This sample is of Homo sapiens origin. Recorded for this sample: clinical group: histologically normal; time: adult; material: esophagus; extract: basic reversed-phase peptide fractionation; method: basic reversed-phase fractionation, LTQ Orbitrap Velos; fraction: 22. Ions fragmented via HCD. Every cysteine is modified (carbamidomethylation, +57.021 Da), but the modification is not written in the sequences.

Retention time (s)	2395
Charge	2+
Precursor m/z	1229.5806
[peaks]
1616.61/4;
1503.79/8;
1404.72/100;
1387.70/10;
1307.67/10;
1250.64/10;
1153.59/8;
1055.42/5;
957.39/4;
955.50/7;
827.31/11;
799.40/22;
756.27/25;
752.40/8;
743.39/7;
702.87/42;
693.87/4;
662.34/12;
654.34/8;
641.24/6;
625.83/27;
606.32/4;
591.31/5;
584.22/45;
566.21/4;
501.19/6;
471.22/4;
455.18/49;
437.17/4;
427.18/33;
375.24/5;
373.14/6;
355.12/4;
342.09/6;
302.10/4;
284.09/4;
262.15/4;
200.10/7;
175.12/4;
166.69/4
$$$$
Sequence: (-17.03)-QDDLEGDAQVPGPPTGVHASEISR (prob. 99%)
Formula: C103H160N30O40
Share of listed intensity explained: 93%
Protein match: Myomesin-2 (MYOM2, P54296)
Species: Homo sapiens
Labelled peaks: {"1404.72": "y14", "455.18": "b4", "584.22": "b5", "702.87": "y14++", "427.18": "a4", "625.83": "y12++", "756.27": "b7", "799.40": "y7", "662.34": "y6", "827.31": "b8", "1307.67": "y13", "1250.64": "y12", "1387.70": "y14-NH3", "1153.59": "y11", "654.34": "y13++", "752.40": "y15++", "1503.79": "y15", "200.10": "internal AQ", "743.39": "y15-H2O++", "955.50": "y9", "373.14": "internal EGDA", "342.09": "b3", "641.24": "b6", "375.24": "y3", "591.31": "y5", "693.87": "y14-H2O++", "566.21": "b5-H2O", "302.10": "internal EGD", "437.17": "b4-H2O", "262.15": "y2", "175.12": "y1", "284.09": "internal EGD-H2O"}